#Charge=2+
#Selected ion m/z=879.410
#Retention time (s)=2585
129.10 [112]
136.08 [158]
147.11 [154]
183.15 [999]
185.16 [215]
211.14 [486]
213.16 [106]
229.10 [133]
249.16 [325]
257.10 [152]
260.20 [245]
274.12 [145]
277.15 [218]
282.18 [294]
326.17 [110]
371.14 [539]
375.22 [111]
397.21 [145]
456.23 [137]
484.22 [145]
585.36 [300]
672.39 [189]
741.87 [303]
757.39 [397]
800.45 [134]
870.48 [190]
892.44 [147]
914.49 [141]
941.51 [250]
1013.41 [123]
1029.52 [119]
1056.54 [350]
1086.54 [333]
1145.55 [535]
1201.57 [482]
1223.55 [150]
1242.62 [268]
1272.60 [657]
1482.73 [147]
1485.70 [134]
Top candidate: C[Pyro-carbamidomethyl]INLEPDNATTYVHK - weak
Measured neutral mass: 1756.805 Da
Fragment annotation:
- y1-H2O, 129.10
- Imm-Y, 136.08
- y1, 147.11
- a2, 229.10
- b2, 257.10
- b3, 371.14
- a4, 456.23
- b4, 484.22
- y10, 1145.55

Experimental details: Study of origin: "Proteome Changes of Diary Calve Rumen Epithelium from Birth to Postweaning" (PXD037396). Sample origin: Bos taurus. Sample details: strain: Holstein; material: rumen epithelium. The peptides come from proteins digested with trypsin. Acquisition: HCD on Q Exactive HF.